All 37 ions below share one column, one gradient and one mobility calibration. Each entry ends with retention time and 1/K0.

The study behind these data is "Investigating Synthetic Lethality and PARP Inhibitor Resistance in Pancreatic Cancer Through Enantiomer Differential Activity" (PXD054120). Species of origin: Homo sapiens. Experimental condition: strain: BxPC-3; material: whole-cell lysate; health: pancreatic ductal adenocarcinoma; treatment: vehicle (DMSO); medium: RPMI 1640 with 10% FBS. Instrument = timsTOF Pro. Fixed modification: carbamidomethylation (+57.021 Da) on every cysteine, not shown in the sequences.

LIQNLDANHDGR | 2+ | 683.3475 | 18.4 min | 0.998
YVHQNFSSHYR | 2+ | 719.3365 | 14.1 min | 1.012
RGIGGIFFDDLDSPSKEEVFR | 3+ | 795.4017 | 43.3 min | 1.002
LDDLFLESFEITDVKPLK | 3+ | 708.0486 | 53.4 min | 0.949
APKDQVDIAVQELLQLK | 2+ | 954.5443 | 50.7 min | 1.168
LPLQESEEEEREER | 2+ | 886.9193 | 20.3 min | 1.095
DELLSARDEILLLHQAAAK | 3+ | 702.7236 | 41.4 min | 0.969
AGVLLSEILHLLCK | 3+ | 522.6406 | 58.8 min | 0.818
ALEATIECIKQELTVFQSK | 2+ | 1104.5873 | 52.0 min | 1.303
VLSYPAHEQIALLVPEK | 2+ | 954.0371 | 38.7 min | 1.179
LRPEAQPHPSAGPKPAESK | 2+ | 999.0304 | 13.1 min | 1.138
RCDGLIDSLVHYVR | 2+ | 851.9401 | 40.2 min | 1.097
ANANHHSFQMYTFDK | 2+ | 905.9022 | 23.7 min | 1.103
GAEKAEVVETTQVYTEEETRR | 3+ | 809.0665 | 24.7 min | 1.020
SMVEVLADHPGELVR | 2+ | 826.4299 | 36.0 min | 1.119
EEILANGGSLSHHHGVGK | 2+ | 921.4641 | 17.1 min | 1.104
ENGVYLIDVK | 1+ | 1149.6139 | 34.6 min | 1.255
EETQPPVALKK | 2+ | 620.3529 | 17.7 min | 0.909
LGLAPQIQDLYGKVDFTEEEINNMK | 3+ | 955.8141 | 51.0 min | 1.017
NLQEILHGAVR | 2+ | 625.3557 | 31.7 min | 0.938
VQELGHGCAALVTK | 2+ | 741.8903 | 21.4 min | 1.054
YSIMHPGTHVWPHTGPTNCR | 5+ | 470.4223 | 24.3 min | 0.823
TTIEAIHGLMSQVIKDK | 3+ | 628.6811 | 40.1 min | 0.917
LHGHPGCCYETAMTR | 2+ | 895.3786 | 16.2 min | 1.089
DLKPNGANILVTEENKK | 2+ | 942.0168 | 25.6 min | 1.125
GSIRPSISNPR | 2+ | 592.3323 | 16.7 min | 0.921
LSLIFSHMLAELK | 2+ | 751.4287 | 49.5 min | 1.100
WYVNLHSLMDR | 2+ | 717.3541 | 41.2 min | 1.024
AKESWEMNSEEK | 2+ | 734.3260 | 17.0 min | 0.994
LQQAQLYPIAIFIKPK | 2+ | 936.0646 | 46.6 min | 1.251
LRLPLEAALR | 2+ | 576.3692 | 36.0 min | 0.921
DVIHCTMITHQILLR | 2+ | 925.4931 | 36.1 min | 1.192
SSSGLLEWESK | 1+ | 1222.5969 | 33.1 min | 1.260
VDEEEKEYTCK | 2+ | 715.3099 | 13.8 min | 0.999
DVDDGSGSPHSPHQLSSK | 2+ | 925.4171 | 14.4 min | 1.075
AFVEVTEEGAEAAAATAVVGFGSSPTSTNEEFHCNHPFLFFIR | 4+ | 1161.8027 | 58.7 min | 1.217
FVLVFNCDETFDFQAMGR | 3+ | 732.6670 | 58.8 min | 0.957